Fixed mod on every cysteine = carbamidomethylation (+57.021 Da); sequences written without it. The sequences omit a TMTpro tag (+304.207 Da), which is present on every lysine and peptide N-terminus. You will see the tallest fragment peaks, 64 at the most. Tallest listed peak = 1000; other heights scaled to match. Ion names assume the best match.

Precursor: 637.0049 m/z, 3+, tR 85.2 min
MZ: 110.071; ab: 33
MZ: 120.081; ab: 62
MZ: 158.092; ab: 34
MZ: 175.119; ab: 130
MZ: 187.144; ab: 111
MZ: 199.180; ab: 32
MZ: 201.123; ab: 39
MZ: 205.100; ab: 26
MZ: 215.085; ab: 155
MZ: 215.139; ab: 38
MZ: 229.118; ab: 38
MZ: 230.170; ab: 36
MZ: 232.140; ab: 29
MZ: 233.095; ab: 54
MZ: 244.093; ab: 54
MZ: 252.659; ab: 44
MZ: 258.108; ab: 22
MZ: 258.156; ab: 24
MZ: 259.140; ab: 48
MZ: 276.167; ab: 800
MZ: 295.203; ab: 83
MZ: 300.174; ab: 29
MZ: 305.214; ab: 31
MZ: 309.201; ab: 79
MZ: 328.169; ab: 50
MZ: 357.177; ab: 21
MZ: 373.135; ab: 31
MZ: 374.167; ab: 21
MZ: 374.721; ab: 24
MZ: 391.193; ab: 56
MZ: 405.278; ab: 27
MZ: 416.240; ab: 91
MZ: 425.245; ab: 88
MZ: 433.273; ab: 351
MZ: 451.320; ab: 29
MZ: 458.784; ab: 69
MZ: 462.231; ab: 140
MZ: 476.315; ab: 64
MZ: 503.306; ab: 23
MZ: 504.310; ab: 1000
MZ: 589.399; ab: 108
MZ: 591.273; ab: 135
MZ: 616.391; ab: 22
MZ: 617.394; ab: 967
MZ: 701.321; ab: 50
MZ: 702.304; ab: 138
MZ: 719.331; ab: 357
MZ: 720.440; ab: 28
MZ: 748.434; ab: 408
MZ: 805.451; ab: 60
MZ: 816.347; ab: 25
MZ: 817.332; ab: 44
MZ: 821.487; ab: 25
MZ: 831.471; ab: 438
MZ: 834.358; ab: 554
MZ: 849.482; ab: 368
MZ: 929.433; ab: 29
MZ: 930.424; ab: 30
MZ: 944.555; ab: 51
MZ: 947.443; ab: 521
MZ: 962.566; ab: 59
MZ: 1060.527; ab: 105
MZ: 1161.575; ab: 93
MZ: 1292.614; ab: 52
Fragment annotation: 175.12 y1+ | 276.17 y2+ | 391.19 y3+ | 462.23 y4+ | 591.27 y5+ | 719.33 y6+ | 834.36 y7+ | 947.44 y8+ | 1060.53 y9+ | 1161.58 y10+ | 1292.61 y11+ | 433.27 b1+ | 504.31 b2+ | 617.39 b3+ | 748.43 b4+ | 849.48 b5+ | 962.57 b6+ | 158.09 y1-NH3+ | 258.16 y2-H2O+ | 259.14 y2-NH3+ | 374.17 y3-NH3+ | 701.32 y6-H2O+ | 702.30 y6-NH3+ | 816.35 y7-H2O+ | 817.33 y7-NH3+ | 929.43 y8-H2O+ | 930.42 y8-NH3+ | 831.47 b5-H2O+ | 944.56 b6-H2O+ | 405.28 a1+ | 476.32 a2+ | 589.40 a3+ | 720.44 a4+ | 821.49 a5+ | 187.14 TI-CO internal | 201.12 LD-CO internal | 205.10 MT-CO internal | 215.09 MT-H2O internal | 215.14 TI internal | 229.12 LD internal | 233.10 MT internal | 244.09 DQ internal | 258.11 QE internal | 357.18 LDQ internal | 373.14 DQE internal | 305.21 cleaved tag
Possible peptides: {"QAIMTILDQEADTR": "99%"}
Matched intensity: 90%
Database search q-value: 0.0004
From protein: Meprin A subunit alpha (Mep1a, P28825)
Position in protein: 506-519
Taxon: Mus musculus
Measured neutral mass: 1907.993 Da
Order not fixed by the main ion series: none

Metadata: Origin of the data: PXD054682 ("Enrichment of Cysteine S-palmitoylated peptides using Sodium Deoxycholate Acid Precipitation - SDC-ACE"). Species in the dataset: Acyrthosiphon pisum and Mus musculus. Sample details: material: tissue membrane protein fraction (pooled TMT mix of six tissues); tmt channels: kidney, heart, brain, liver, brown adipose tissue, white adipose tissue (2 replicates each), tissue mixture; extract: SDC-ACE enriched de-palmitoylated peptides; method: TMTpro labelling, high pH RP fractionation, Orbitrap Exploris 480, HCD; fraction: high pH fraction 04. Digestion was done with trypsin. For these spectra the fragmentation method was HCD.